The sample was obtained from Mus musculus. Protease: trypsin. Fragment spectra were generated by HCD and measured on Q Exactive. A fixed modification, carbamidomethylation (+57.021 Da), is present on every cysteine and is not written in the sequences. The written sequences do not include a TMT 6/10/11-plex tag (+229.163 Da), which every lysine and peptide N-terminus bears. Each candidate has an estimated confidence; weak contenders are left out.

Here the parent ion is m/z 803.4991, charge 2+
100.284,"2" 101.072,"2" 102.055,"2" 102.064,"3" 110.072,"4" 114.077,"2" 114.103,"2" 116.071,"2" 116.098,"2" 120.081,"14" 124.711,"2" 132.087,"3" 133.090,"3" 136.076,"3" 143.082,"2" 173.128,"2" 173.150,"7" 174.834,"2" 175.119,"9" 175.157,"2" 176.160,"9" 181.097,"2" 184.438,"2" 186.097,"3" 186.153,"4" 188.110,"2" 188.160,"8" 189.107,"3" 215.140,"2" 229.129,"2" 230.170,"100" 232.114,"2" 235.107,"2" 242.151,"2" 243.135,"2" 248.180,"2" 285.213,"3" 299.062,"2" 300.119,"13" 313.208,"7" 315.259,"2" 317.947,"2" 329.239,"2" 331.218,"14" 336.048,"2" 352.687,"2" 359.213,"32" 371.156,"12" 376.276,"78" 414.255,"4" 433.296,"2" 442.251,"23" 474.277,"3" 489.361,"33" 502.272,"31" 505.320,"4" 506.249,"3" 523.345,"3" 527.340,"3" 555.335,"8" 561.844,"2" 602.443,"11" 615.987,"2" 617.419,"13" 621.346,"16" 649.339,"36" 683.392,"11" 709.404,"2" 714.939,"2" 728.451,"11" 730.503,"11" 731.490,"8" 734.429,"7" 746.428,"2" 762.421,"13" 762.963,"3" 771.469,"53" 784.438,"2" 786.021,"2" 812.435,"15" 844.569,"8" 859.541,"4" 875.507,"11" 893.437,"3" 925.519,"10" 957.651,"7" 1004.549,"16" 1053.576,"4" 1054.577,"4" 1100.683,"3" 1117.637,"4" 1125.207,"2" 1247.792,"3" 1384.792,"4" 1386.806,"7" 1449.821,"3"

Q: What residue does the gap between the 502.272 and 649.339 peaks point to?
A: Observed difference: 147.067. Matching residue: phenylalanine (F). Residue mass: 147.068.

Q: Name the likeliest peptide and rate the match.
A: EE[+14.0157]FILEILK [high]

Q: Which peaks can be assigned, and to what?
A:
y1 376.276
y2 489.361
y3 602.443
y4 731.490
y5 844.569
y6 957.651
y8 1247.792
b1 359.213
b2 502.272
b3 649.339
b4 762.421
b5 875.507
b6 1004.549
b7 1117.637
a1 331.218
a2 474.277
a3 621.346
a4 734.429
internal LE-CO 215.140
internal LE 243.135
E immonium 102.055
F immonium 120.081
whole tag 230.170

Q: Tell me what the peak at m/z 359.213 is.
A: m/z 359.213 corresponds to b1, i.e. the first residue (E), charge 1+.

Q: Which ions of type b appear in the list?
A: b1, b2, b3, b4, b5, b6 and b7.

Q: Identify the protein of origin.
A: Titin (Ttn, A2ASS6), residues 34694 to 34702.